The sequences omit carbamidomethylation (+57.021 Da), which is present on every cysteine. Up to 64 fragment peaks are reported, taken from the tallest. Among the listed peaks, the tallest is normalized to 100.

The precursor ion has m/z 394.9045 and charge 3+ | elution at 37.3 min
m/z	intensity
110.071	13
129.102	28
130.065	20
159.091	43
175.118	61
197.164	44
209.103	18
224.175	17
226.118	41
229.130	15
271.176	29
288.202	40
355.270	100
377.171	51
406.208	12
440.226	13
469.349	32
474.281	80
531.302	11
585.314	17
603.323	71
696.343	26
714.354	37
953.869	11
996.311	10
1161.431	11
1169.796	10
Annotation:
m/z 355.270: b3+
m/z 474.281: y3+
m/z 603.323: y4+
m/z 175.118: y1+
m/z 159.091: imm(W)
m/z 226.118: int. PQ
m/z 288.202: y2+
m/z 714.354: y5-NH3+
m/z 271.176: y2-NH3+
m/z 585.314: y4-H2O+
m/z 224.175: b2-H2O+
m/z 229.130: y3-NH3++
m/z 406.208: y6-NH3++
Peptide call: KLLPQEWLR
Probability: 99%
Mods: none; Calculated mass: 1181.6921 Da; Precursor mass error: -0.3 ppm; Bond coverage: 5 of 8; Source protein: Galactofuranosyltransferase GlfT1 (glfT1, A0R5Z2); Residues: 262-270; Precursor neutral mass: 1181.692 Da; Stretches of unproven order: K1-L3, P4-Q5

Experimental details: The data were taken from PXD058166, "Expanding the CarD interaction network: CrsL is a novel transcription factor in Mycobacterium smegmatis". Taxon: Mycolicibacterium smegmatis. Protein cleavage by trypsin. Measured on Orbitrap Fusion Lumos (HCD).